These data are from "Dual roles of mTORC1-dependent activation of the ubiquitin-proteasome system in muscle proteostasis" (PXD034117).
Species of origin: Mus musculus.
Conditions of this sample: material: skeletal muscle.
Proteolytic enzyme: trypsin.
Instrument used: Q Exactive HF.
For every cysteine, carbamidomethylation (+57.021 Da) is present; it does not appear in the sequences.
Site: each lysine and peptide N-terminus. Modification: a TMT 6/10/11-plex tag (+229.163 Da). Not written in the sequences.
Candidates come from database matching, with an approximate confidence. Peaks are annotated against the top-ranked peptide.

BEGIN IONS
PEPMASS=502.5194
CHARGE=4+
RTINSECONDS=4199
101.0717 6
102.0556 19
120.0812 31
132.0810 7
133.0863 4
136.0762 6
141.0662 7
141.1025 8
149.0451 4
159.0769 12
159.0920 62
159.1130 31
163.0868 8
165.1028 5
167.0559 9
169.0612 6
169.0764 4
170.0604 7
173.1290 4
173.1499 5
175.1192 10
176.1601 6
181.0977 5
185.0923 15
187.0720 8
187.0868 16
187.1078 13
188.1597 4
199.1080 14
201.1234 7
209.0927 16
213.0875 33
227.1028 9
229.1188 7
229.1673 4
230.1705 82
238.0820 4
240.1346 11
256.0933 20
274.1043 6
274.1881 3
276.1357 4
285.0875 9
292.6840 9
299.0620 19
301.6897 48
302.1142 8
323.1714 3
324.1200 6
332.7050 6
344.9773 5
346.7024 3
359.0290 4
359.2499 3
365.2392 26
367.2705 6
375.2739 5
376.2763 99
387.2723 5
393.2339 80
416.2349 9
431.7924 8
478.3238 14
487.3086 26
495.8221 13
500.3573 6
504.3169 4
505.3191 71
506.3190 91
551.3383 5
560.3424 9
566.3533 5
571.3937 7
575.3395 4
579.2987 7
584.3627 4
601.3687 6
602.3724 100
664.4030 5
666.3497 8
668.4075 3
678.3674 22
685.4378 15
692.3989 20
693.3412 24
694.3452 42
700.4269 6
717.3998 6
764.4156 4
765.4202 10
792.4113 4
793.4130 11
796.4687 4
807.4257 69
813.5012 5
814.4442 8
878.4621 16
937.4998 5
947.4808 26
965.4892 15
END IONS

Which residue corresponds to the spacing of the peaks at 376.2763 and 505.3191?
It works out to 129.0428, which fits glutamate (E) (residue mass 129.0426).

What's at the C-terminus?
Lysine [K].

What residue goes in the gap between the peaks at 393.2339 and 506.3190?
The gap equals 113.0851 and corresponds to leucine or isoleucine (L/I), which has a residue mass of 113.0841.

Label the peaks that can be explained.
imm(E) 102.06, imm(Y) 136.08, internal AS-H2O 141.07, internal AS 159.08, imm(W) 159.09, internal SV-CO 159.11, internal PD-CO 185.09, internal DA 187.07, internal SV 187.11, internal EP-CO 199.11, internal VE-CO 201.12, internal EP-H2O 209.09, internal PD 213.09, internal EP 227.10, internal VE 229.12, cleaved tag 230.17, internal DAS-H2O 256.09, internal DAS 274.10, y3-H2O++ 292.68, y3++ 301.69, internal WD 302.11, y1-NH3 359.25, a1 365.24, y1 376.28, b1 393.23, a2 478.32, y2-H2O 487.31, y2 505.32, b2 506.32, y3-H2O 584.36, y3 602.37, a3 664.40, b3 692.40, y4 717.40, b4 807.43, y5 814.44, b5 878.46, a6 937.50, b6-H2O 947.48, b6 965.49

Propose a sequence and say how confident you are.
YLWDASVEPDPEK - 99%

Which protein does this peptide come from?
NADH dehydrogenase [ubiquinone] 1 beta subcomplex subunit 7 (Ndufb7, Q9CR61), residues 9 to 21.

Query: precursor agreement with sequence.
Calculated m/z 502.5173 implies an error of +4.1 ppm.

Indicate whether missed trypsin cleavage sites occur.
Zero.